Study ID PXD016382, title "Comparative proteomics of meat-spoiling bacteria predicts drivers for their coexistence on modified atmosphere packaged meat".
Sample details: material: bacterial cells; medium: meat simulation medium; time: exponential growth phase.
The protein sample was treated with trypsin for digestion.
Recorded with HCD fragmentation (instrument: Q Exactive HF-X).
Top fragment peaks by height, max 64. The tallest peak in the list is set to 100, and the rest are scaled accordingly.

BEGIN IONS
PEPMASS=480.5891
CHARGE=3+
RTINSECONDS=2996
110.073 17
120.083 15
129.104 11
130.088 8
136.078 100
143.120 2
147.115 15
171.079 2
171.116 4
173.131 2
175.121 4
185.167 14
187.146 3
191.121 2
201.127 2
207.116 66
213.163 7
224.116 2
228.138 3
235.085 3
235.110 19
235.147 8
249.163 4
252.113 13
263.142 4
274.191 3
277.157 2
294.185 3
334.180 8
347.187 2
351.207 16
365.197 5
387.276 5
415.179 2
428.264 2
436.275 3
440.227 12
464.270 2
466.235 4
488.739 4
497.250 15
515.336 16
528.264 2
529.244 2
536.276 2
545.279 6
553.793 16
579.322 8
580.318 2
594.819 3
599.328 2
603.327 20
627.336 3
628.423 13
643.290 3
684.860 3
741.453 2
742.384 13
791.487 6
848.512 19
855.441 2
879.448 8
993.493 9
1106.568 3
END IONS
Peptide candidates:
- AYVLNHYLDGFK	0.99
Mods: none | Share of listed intensity explained: 81% | Bond coverage: 11 of 11 | Precursor neutral mass: 1438.745 Da | Residues whose order the peaks leave open: none
Fragment annotation: 147.115 y1, 294.185 y2, 351.207 y3, 466.235 y4, 579.322 y5, 742.384 y6, 879.448 y7, 440.227 y7²⁺, 993.493 y8, 497.250 y8²⁺, 1106.568 y9, 553.793 y9²⁺, 603.327 y10²⁺, 684.860 y11²⁺, 235.110 b2, 334.180 b3, 545.279 b9²⁺, 129.104 y1-H2O, 130.088 y1-NH3, 277.157 y2-NH3, 488.739 y8-NH3²⁺, 594.819 y10-NH3²⁺, 536.276 b9-H2O²⁺, 207.116 a2, 185.167 int VL-CO, 213.163 int VL, 224.116 int NH-CO, 228.138 int LN, 235.147 int YV-CO, 252.113 int NH, 263.142 int YV, 365.197 int LNH, 415.179 int NHY, 464.270 int VLNH, 528.264 int LNHY, 529.244 int HYLD, 110.073 imm(H), 120.083 imm(F), 136.078 imm(Y)
Looks chimeric with: LGYLQIVR, charge 2, m/z 481.30; its peaks: 171.116 b2, 175.121 y1, 274.191 y2, 387.276 y3, 515.336 y4, 628.423 y5, 791.487 y6, 848.512 y7